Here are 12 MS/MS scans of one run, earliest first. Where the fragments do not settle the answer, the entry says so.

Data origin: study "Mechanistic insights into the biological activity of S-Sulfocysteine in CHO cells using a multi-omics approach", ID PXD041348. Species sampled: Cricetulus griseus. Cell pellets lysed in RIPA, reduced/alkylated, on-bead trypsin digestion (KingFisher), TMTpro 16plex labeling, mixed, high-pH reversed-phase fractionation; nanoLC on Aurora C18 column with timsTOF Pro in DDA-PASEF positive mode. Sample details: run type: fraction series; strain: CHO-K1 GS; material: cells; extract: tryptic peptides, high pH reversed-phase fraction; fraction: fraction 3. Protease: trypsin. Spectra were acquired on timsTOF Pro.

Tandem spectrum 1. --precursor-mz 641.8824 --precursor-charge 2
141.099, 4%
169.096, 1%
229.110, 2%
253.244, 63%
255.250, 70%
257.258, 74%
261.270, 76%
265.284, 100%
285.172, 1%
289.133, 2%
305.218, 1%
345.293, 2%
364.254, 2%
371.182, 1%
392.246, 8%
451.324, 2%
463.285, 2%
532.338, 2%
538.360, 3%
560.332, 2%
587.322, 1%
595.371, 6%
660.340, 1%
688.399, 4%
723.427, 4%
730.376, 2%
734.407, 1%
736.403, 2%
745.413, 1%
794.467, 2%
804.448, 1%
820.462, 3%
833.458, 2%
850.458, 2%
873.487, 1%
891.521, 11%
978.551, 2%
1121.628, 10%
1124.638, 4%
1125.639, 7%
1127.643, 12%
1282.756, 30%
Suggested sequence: [+304.2071]-SPAQGSK[+304.2071]
Confidence: 0.90
Close rivals: none found
Labelled peaks:
141.099, 4% ?
169.096, 1% ?
229.110, 2% ?
253.244, 63% ?
255.250, 70% ?
257.258, 74% ?
261.270, 76% ?
265.284, 100% ?
285.172, 1% ?
289.133, 2% ?
305.218, 1% ?
345.293, 2% ?
364.254, 2% a1
371.182, 1% ?
392.246, 8% b1
451.324, 2% y1
463.285, 2% ?
532.338, 2% a3
538.360, 3% y2
560.332, 2% b3
587.322, 1% ?
595.371, 6% y3
660.340, 1% ?
688.399, 4% b4
723.427, 4% y4
730.376, 2% ?
734.407, 1% ?
736.403, 2% ?
745.413, 1% b5
794.467, 2% y5
804.448, 1% ?
820.462, 3% ?
833.458, 2% ?
850.458, 2% ?
873.487, 1% ?
891.521, 11% y6
978.551, 2% ?
1121.628, 10% ?
1124.638, 4% ?
1125.639, 7% ?
1127.643, 12% ?
1282.756, 30% precursor

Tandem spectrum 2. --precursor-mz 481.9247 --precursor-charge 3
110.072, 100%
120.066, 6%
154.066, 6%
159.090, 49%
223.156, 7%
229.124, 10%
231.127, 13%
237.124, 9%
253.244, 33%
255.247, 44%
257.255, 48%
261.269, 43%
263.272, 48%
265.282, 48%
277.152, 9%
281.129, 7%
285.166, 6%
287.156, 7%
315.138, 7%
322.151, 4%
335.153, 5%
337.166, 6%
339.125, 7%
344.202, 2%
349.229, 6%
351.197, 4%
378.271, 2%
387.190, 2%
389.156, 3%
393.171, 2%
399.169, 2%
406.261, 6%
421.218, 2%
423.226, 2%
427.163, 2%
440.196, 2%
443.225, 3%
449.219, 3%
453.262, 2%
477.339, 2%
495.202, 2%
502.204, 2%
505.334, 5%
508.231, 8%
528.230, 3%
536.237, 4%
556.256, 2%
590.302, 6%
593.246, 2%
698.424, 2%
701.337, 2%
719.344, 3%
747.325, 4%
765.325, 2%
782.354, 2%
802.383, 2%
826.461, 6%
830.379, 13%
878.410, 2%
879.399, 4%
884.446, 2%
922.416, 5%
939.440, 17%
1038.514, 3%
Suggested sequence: [+304.2071]-TVHT[-18.0106]EWTQR
Confidence: 0.30
Close rivals: none found
Labelled peaks:
110.072, 100% imm. H
120.066, 6% ?
154.066, 6% ?
159.090, 49% imm. W
223.156, 7% ?
229.124, 10% ?
231.127, 13% ?
237.124, 9% ?
253.244, 33% ?
255.247, 44% ?
257.255, 48% ?
261.269, 43% ?
263.272, 48% ?
265.282, 48% ?
277.152, 9% ?
281.129, 7% ?
285.166, 6% y2-H2O
287.156, 7% ?
315.138, 7% ?
322.151, 4% ?
335.153, 5% ?
337.166, 6% ?
339.125, 7% ?
344.202, 2% ?
349.229, 6% ?
351.197, 4% ?
378.271, 2% a1
387.190, 2% ?
389.156, 3% ?
393.171, 2% ?
399.169, 2% ?
406.261, 6% b1
421.218, 2% ?
423.226, 2% ?
427.163, 2% ?
440.196, 2% ?
443.225, 3% ?
449.219, 3% ?
453.262, 2% ?
477.339, 2% a2
495.202, 2% ?
502.204, 2% ?
505.334, 5% b2
508.231, 8% ?
528.230, 3% ?
536.237, 4% ?
556.256, 2% ?
590.302, 6% y4
593.246, 2% ?
698.424, 2% ?
701.337, 2% y5-H2O
719.344, 3% y5
747.325, 4% ?
765.325, 2% ?
782.354, 2% ?
802.383, 2% y6
826.461, 6% ?
830.379, 13% ?
878.410, 2% ?
879.399, 4% ?
884.446, 2% ?
922.416, 5% y7-NH3
939.440, 17% y7
1038.514, 3% y8

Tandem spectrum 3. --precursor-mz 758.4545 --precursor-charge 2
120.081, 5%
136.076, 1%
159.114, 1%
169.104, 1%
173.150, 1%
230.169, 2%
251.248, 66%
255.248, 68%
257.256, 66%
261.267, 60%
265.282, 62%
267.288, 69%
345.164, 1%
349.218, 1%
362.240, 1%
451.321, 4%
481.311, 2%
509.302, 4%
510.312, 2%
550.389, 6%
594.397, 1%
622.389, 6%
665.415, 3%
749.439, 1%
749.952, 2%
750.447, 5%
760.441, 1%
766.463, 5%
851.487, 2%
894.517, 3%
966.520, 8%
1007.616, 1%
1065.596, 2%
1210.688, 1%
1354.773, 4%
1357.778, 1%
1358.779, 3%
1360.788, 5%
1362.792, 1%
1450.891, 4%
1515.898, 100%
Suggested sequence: [+304.2071]-GFLQTDVK[+304.2071]
Confidence: 0.90
Close rivals: none found
Labelled peaks:
120.081, 5% imm. F
136.076, 1% ?
159.114, 1% ?
169.104, 1% ?
173.150, 1% ?
230.169, 2% ?
251.248, 66% ?
255.248, 68% ?
257.256, 66% ?
261.267, 60% ?
265.282, 62% ?
267.288, 69% ?
345.164, 1% ?
349.218, 1% ?
362.240, 1% b1
451.321, 4% y1
481.311, 2% a2
509.302, 4% b2
510.312, 2% ?
550.389, 6% y2
594.397, 1% a3
622.389, 6% b3
665.415, 3% y3
749.439, 1% precursor-H2O^2
749.952, 2% precursor-NH3^2
750.447, 5% b4
760.441, 1% ?
766.463, 5% y4
851.487, 2% b5
894.517, 3% y5
966.520, 8% b6
1007.616, 1% y6
1065.596, 2% b7
1210.688, 1% ?
1354.773, 4% ?
1357.778, 1% ?
1358.779, 3% ?
1360.788, 5% ?
1362.792, 1% ?
1450.891, 4% ?
1515.898, 100% precursor

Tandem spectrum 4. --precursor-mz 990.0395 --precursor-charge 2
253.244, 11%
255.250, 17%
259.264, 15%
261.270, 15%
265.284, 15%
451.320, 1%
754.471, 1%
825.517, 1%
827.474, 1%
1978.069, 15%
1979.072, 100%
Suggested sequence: [+304.2071]-YGESGEQVAGFVK[+304.2071]
Confidence: 0.90
Close rivals: none found
Labelled peaks:
253.244, 11% ?
255.250, 17% ?
259.264, 15% ?
261.270, 15% ?
265.284, 15% ?
451.320, 1% y1
754.471, 1% y4
825.517, 1% y5
827.474, 1% ?
1978.069, 15% ?
1979.072, 100% precursor

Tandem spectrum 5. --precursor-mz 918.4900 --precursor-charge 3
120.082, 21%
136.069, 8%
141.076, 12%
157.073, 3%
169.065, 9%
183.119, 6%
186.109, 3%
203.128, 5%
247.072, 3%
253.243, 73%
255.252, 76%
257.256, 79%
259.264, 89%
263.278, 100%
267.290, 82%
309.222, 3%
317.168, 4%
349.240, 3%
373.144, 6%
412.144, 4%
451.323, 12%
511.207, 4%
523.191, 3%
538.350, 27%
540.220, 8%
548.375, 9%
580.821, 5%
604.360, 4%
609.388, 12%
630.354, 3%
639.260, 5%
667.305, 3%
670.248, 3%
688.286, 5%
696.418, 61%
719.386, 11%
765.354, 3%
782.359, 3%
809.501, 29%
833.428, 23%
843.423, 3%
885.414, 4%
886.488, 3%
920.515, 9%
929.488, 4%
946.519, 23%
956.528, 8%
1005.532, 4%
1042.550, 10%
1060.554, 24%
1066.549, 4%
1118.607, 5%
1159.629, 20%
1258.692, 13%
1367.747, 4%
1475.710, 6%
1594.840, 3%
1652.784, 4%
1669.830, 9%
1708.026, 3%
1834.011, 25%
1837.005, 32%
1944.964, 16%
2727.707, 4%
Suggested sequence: [+304.2071]-LGEDNINVVE[-18.0106]GNEQFISASK[+304.2071]
Confidence: 0.45
Close rivals: [+304.2071]-LGEDNINVVEGNE[-18.0106]QFISASK[+304.2071], 0.40
Labelled peaks (top candidate):
120.082, 21% imm. F
136.069, 8% ?
141.076, 12% ?
157.073, 3% ?
169.065, 9% ?
183.119, 6% ?
186.109, 3% ?
203.128, 5% ?
247.072, 3% ?
253.243, 73% ?
255.252, 76% ?
257.256, 79% ?
259.264, 89% ?
263.278, 100% ?
267.290, 82% ?
309.222, 3% ?
317.168, 4% ?
349.240, 3% ?
373.144, 6% ?
412.144, 4% int E[-18.0106]GNE
451.323, 12% y1
511.207, 4% ?
523.191, 3% ?
538.350, 27% y2
540.220, 8% ?
548.375, 9% ?
580.821, 5% ?
604.360, 4% b3
609.388, 12% y3
630.354, 3% ?
639.260, 5% ?
667.305, 3% ?
670.248, 3% ?
688.286, 5% ?
696.418, 61% y4
719.386, 11% b4
765.354, 3% ?
782.359, 3% ?
809.501, 29% y5
833.428, 23% b5
843.423, 3% ?
885.414, 4% ?
886.488, 3% ?
920.515, 9% ?
929.488, 4% b6-NH3
946.519, 23% b6
956.528, 8% ?
1005.532, 4% ?
1042.550, 10% b7-H2O
1060.554, 24% b7
1066.549, 4% y17-H2O^2
1118.607, 5% ?
1159.629, 20% b8
1258.692, 13% b9
1367.747, 4% ?
1475.710, 6% ?
1594.840, 3% y12
1652.784, 4% b13-NH3
1669.830, 9% b13
1708.026, 3% ?
1834.011, 25% ?
1837.005, 32% ?
1944.964, 16% b15
2727.707, 4% ?

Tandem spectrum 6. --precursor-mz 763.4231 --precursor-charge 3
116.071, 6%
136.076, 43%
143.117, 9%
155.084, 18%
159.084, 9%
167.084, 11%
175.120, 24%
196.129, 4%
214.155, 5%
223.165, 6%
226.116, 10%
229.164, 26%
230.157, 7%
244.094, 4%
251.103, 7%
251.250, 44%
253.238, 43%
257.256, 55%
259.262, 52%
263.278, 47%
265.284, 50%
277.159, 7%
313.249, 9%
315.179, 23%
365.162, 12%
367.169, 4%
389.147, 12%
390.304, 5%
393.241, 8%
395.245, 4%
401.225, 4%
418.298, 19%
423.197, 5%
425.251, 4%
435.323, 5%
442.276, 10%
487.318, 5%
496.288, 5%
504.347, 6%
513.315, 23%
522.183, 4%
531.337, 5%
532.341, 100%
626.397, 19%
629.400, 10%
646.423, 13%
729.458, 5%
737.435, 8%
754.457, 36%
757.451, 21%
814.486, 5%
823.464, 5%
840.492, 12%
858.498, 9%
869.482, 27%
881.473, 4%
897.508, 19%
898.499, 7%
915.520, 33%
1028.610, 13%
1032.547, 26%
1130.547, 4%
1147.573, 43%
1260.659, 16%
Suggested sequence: [+304.2071]-LNPQTGLIDYDQLALT[-18.0106]AR
Confidence: 0.85
Close rivals: none found
Labelled peaks:
116.071, 6% ?
136.076, 43% imm. Y
143.117, 9% ?
155.084, 18% ?
159.084, 9% ?
167.084, 11% ?
175.120, 24% y1
196.129, 4% ?
214.155, 5% ?
223.165, 6% ?
226.116, 10% ?
229.164, 26% ?
230.157, 7% ?
244.094, 4% int DQ
251.103, 7% ?
251.250, 44% ?
253.238, 43% ?
257.256, 55% ?
259.262, 52% ?
263.278, 47% ?
265.284, 50% ?
277.159, 7% ?
313.249, 9% ?
315.179, 23% ?
365.162, 12% ?
367.169, 4% ?
389.147, 12% ?
390.304, 5% a1
393.241, 8% ?
395.245, 4% ?
401.225, 4% ?
418.298, 19% b1
423.197, 5% ?
425.251, 4% y4-NH3
435.323, 5% ?
442.276, 10% y4
487.318, 5% ?
496.288, 5% y5-NH3
504.347, 6% a2
513.315, 23% y5
522.183, 4% int DYDQ
531.337, 5% ?
532.341, 100% b2
626.397, 19% y6
629.400, 10% b3
646.423, 13% ?
729.458, 5% a4
737.435, 8% y7-NH3
754.457, 36% y7
757.451, 21% b4
814.486, 5% ?
823.464, 5% ?
840.492, 12% b5-H2O
858.498, 9% b5
869.482, 27% y8
881.473, 4% ?
897.508, 19% b6-H2O
898.499, 7% b6-NH3
915.520, 33% b6
1028.610, 13% b7
1032.547, 26% y9
1130.547, 4% y10-NH3
1147.573, 43% y10
1260.659, 16% y11

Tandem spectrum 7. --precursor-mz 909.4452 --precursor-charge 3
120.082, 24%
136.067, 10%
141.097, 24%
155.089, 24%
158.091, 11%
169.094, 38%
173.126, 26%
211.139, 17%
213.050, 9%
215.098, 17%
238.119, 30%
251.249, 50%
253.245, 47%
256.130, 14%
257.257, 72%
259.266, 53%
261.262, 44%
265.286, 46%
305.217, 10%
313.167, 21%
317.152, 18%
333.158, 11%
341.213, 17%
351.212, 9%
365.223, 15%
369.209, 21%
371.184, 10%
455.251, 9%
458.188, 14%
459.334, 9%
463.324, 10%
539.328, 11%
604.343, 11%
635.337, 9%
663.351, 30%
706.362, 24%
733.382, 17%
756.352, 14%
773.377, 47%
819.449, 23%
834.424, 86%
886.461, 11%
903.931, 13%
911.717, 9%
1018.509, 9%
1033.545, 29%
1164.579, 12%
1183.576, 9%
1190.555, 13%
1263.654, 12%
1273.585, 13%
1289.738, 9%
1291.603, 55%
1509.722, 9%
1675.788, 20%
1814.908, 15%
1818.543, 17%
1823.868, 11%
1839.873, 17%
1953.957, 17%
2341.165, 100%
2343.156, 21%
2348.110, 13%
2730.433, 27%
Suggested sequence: [+304.2071]-NQGETPSGDTPGTFFLPASLSANN
Confidence: 0.90
Close rivals: none found
Labelled peaks:
120.082, 24% imm. F
136.067, 10% ?
141.097, 24% ?
155.089, 24% ?
158.091, 11% ?
169.094, 38% ?
173.126, 26% ?
211.139, 17% ?
213.050, 9% ?
215.098, 17% ?
238.119, 30% int TPG-H2O
251.249, 50% ?
253.245, 47% ?
256.130, 14% int TPG
257.257, 72% ?
259.266, 53% ?
261.262, 44% ?
265.286, 46% ?
305.217, 10% ?
313.167, 21% ?
317.152, 18% ?
333.158, 11% ?
341.213, 17% ?
351.212, 9% ?
365.223, 15% ?
369.209, 21% ?
371.184, 10% ?
455.251, 9% ?
458.188, 14% int PSGDT
459.334, 9% ?
463.324, 10% ?
539.328, 11% ?
604.343, 11% b3
635.337, 9% ?
663.351, 30% int PGTFFL
706.362, 24% ?
733.382, 17% b4
756.352, 14% y8-NH3
773.377, 47% y8
819.449, 23% ?
834.424, 86% b5
886.461, 11% y9
903.931, 13% ?
911.717, 9% ?
1018.509, 9% b7
1033.545, 29% y10
1164.579, 12% ?
1183.576, 9% ?
1190.555, 13% b9
1263.654, 12% ?
1273.585, 13% b10-H2O
1289.738, 9% ?
1291.603, 55% b10
1509.722, 9% ?
1675.788, 20% b14-H2O
1814.908, 15% ?
1818.543, 17% ?
1823.868, 11% ?
1839.873, 17% ?
1953.957, 17% b16
2341.165, 100% ?
2343.156, 21% ?
2348.110, 13% ?
2730.433, 27% ?

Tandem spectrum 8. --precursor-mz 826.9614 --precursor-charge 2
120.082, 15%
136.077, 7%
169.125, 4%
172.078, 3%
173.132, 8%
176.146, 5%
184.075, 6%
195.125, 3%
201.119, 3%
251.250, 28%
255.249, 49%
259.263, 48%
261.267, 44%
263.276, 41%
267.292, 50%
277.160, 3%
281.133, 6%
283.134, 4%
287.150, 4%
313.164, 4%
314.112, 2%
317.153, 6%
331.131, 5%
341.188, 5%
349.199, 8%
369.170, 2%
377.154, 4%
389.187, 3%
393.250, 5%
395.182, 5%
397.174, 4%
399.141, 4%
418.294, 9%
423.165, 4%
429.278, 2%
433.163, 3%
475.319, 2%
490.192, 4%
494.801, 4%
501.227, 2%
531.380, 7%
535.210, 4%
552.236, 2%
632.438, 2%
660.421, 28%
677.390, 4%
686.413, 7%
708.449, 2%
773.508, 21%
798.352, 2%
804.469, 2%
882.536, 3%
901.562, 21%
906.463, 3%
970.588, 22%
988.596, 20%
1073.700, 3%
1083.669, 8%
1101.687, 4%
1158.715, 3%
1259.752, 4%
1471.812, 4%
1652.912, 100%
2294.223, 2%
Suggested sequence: [+304.2071]-LLELQSIGTNNF
Confidence: 0.99
Close rivals: none found
Labelled peaks:
120.082, 15% imm. F
136.077, 7% ?
169.125, 4% ?
172.078, 3% ?
173.132, 8% ?
176.146, 5% ?
184.075, 6% ?
195.125, 3% ?
201.119, 3% ?
251.250, 28% ?
255.249, 49% ?
259.263, 48% ?
261.267, 44% ?
263.276, 41% ?
267.292, 50% ?
277.160, 3% ?
281.133, 6% ?
283.134, 4% ?
287.150, 4% ?
313.164, 4% ?
314.112, 2% ?
317.153, 6% ?
331.131, 5% ?
341.188, 5% ?
349.199, 8% ?
369.170, 2% ?
377.154, 4% ?
389.187, 3% ?
393.250, 5% ?
395.182, 5% ?
397.174, 4% ?
399.141, 4% ?
418.294, 9% b1
423.165, 4% ?
429.278, 2% ?
433.163, 3% ?
475.319, 2% ?
490.192, 4% ?
494.801, 4% ?
501.227, 2% ?
531.380, 7% b2
535.210, 4% y5-NH3
552.236, 2% y5
632.438, 2% a3
660.421, 28% b3
677.390, 4% ?
686.413, 7% ?
708.449, 2% ?
773.508, 21% b4
798.352, 2% ?
804.469, 2% ?
882.536, 3% ?
901.562, 21% b5
906.463, 3% ?
970.588, 22% b6-H2O
988.596, 20% b6
1073.700, 3% ?
1083.669, 8% b7-H2O
1101.687, 4% b7
1158.715, 3% b8
1259.752, 4% b9
1471.812, 4% ?
1652.912, 100% precursor
2294.223, 2% ?

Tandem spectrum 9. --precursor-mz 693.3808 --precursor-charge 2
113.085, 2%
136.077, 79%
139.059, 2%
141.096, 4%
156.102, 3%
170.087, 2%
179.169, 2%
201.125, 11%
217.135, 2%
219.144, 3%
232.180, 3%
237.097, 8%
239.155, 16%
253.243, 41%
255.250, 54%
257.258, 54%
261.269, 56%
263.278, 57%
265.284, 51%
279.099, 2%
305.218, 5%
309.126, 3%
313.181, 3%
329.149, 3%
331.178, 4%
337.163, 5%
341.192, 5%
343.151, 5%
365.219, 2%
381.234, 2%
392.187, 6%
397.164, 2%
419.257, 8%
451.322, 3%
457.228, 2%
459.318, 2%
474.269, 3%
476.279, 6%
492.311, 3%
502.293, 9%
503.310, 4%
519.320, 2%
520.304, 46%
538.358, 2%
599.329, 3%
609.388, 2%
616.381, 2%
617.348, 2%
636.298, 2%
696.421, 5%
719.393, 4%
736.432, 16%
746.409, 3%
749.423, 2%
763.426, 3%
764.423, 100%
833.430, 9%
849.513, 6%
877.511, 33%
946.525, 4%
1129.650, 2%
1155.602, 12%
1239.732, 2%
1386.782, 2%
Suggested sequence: [+304.2071]-NTPFLYDLV
Confidence: 0.95
Close rivals: none found
Labelled peaks:
113.085, 2% ?
136.077, 79% imm. Y
139.059, 2% ?
141.096, 4% ?
156.102, 3% ?
170.087, 2% ?
179.169, 2% ?
201.125, 11% ?
217.135, 2% ?
219.144, 3% ?
232.180, 3% ?
237.097, 8% ?
239.155, 16% ?
253.243, 41% ?
255.250, 54% ?
257.258, 54% ?
261.269, 56% ?
263.278, 57% ?
265.284, 51% ?
279.099, 2% ?
305.218, 5% ?
309.126, 3% ?
313.181, 3% ?
329.149, 3% ?
331.178, 4% ?
337.163, 5% ?
341.192, 5% ?
343.151, 5% ?
365.219, 2% ?
381.234, 2% ?
392.187, 6% ?
397.164, 2% ?
419.257, 8% b1
451.322, 3% ?
457.228, 2% ?
459.318, 2% ?
474.269, 3% ?
476.279, 6% ?
492.311, 3% a2
502.293, 9% b2-H2O
503.310, 4% ?
519.320, 2% ?
520.304, 46% b2
538.358, 2% ?
599.329, 3% ?
609.388, 2% ?
616.381, 2% ?
617.348, 2% b3
636.298, 2% int PFLYD
696.421, 5% ?
719.393, 4% ?
736.432, 16% a4
746.409, 3% b4-H2O
749.423, 2% ?
763.426, 3% ?
764.423, 100% b4
833.430, 9% ?
849.513, 6% a5
877.511, 33% b5
946.525, 4% ?
1129.650, 2% ?
1155.602, 12% b7
1239.732, 2% ?
1386.782, 2% ?

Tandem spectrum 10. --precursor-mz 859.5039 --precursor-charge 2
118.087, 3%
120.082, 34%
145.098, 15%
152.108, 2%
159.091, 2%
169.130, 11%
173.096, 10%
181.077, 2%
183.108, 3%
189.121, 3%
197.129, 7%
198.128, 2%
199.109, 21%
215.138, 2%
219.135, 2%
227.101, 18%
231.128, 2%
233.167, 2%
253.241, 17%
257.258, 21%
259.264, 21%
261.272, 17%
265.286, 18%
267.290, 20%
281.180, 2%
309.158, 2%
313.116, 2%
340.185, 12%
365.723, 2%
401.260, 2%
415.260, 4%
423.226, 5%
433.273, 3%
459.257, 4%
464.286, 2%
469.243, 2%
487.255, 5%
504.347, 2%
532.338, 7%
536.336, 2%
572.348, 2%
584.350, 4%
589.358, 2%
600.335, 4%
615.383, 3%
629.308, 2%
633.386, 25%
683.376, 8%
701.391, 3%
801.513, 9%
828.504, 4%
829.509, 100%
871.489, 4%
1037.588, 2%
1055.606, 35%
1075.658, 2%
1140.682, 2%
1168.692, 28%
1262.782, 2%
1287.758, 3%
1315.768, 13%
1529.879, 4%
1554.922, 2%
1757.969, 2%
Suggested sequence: [+304.2071]-QVTPVPELFLTAV
Confidence: 0.99
Close rivals: none found
Labelled peaks:
118.087, 3% y1
120.082, 34% imm. F
145.098, 15% ?
152.108, 2% ?
159.091, 2% ?
169.130, 11% ?
173.096, 10% ?
181.077, 2% ?
183.108, 3% ?
189.121, 3% y2
197.129, 7% int PV
198.128, 2% ?
199.109, 21% int TP
215.138, 2% int LT
219.135, 2% ?
227.101, 18% int PE
231.128, 2% ?
233.167, 2% ?
253.241, 17% ?
257.258, 21% ?
259.264, 21% ?
261.272, 17% ?
265.286, 18% ?
267.290, 20% ?
281.180, 2% ?
309.158, 2% ?
313.116, 2% ?
340.185, 12% int PEL
365.723, 2% ?
401.260, 2% ?
415.260, 4% ?
423.226, 5% int PVPE
433.273, 3% b1
459.257, 4% ?
464.286, 2% ?
469.243, 2% ?
487.255, 5% int PELF
504.347, 2% a2
532.338, 7% b2
536.336, 2% ?
572.348, 2% ?
584.350, 4% ?
589.358, 2% ?
600.335, 4% int PELFL
615.383, 3% b3-H2O
629.308, 2% ?
633.386, 25% b3
683.376, 8% int PVPELF
701.391, 3% int PELFLT
801.513, 9% a5
828.504, 4% ?
829.509, 100% b5
871.489, 4% y8-H2O
1037.588, 2% b7-H2O
1055.606, 35% b7
1075.658, 2% ?
1140.682, 2% ?
1168.692, 28% b8
1262.782, 2% ?
1287.758, 3% a9
1315.768, 13% b9
1529.879, 4% b11
1554.922, 2% ?
1757.969, 2% ?

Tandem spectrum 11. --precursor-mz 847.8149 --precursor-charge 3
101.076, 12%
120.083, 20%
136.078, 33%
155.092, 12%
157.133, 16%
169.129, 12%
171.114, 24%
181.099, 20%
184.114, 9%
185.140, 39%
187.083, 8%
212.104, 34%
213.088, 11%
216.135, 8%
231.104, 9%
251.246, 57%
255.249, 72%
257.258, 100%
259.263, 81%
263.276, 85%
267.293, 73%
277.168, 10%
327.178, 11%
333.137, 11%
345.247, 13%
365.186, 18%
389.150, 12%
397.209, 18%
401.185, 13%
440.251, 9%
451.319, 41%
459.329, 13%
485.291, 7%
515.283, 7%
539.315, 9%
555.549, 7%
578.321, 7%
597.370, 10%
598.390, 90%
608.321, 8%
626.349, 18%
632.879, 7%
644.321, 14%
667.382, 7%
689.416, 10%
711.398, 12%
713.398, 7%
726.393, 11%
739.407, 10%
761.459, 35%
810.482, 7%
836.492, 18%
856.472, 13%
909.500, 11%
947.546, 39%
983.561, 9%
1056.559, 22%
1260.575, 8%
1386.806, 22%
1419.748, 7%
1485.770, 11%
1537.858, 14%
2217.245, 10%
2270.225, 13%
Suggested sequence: ETLAQTVLAEVPTQLVSYFK[+304.2071]
Confidence: 0.90
Close rivals: none found
Labelled peaks:
101.076, 12% ?
120.083, 20% imm. F
136.078, 33% imm. Y
155.092, 12% ?
157.133, 16% ?
169.129, 12% ?
171.114, 24% ?
181.099, 20% ?
184.114, 9% ?
185.140, 39% ?
187.083, 8% ?
212.104, 34% ?
213.088, 11% b2-H2O
216.135, 8% ?
231.104, 9% ?
251.246, 57% ?
255.249, 72% ?
257.258, 100% ?
259.263, 81% ?
263.276, 85% ?
267.293, 73% ?
277.168, 10% ?
327.178, 11% ?
333.137, 11% ?
345.247, 13% ?
365.186, 18% ?
389.150, 12% ?
397.209, 18% b4-H2O
401.185, 13% ?
440.251, 9% int PTQL
451.319, 41% y1
459.329, 13% ?
485.291, 7% ?
515.283, 7% ?
539.315, 9% int PTQLV
555.549, 7% ?
578.321, 7% ?
597.370, 10% ?
598.390, 90% y2
608.321, 8% ?
626.349, 18% int PTQLVS
632.879, 7% ?
644.321, 14% b6
667.382, 7% ?
689.416, 10% ?
711.398, 12% ?
713.398, 7% ?
726.393, 11% ?
739.407, 10% ?
761.459, 35% y3
810.482, 7% ?
836.492, 18% ?
856.472, 13% b8
909.500, 11% b9-H2O
947.546, 39% y5
983.561, 9% ?
1056.559, 22% b10
1260.575, 8% ?
1386.806, 22% y9
1419.748, 7% ?
1485.770, 11% ?
1537.858, 14% ?
2217.245, 10% ?
2270.225, 13% ?

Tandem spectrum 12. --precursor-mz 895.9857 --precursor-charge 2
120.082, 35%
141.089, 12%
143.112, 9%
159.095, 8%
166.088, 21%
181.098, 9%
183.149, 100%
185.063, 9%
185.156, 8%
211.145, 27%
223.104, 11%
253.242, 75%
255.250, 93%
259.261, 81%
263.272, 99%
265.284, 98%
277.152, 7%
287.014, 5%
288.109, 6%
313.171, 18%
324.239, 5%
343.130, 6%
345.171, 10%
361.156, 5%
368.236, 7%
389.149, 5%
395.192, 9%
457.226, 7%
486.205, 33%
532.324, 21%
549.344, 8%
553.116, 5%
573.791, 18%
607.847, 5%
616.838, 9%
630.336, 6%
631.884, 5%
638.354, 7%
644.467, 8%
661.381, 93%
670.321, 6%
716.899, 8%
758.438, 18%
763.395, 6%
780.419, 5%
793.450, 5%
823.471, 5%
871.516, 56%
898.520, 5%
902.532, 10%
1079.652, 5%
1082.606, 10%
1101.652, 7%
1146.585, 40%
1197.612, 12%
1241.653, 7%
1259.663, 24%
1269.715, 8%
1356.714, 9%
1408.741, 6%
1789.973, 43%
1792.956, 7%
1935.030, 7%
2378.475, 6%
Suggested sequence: [+304.2071]-QLDPLC[+57.0215]DIPLVGF
Confidence: 0.99
Close rivals: none found
Labelled peaks:
120.082, 35% imm. F
141.089, 12% ?
143.112, 9% ?
159.095, 8% ?
166.088, 21% y1
181.098, 9% ?
183.149, 100% ?
185.063, 9% ?
185.156, 8% ?
211.145, 27% ?
223.104, 11% y2
253.242, 75% ?
255.250, 93% ?
259.261, 81% ?
263.272, 99% ?
265.284, 98% ?
277.152, 7% ?
287.014, 5% ?
288.109, 6% ?
313.171, 18% ?
324.239, 5% ?
343.130, 6% ?
345.171, 10% ?
361.156, 5% ?
368.236, 7% ?
389.149, 5% int LC[+57.0215]D
395.192, 9% ?
457.226, 7% ?
486.205, 33% int DPLC[+57.0215]
532.324, 21% ?
549.344, 8% ?
553.116, 5% ?
573.791, 18% ?
607.847, 5% ?
616.838, 9% ?
630.336, 6% ?
631.884, 5% ?
638.354, 7% ?
644.467, 8% ?
661.381, 93% b3
670.321, 6% ?
716.899, 8% ?
758.438, 18% b4
763.395, 6% ?
780.419, 5% ?
793.450, 5% ?
823.471, 5% ?
871.516, 56% b5
898.520, 5% ?
902.532, 10% ?
1079.652, 5% ?
1082.606, 10% ?
1101.652, 7% ?
1146.585, 40% b7
1197.612, 12% ?
1241.653, 7% b8-H2O
1259.663, 24% b8
1269.715, 8% ?
1356.714, 9% b9
1408.741, 6% ?
1789.973, 43% ?
1792.956, 7% ?
1935.030, 7% ?
2378.475, 6% ?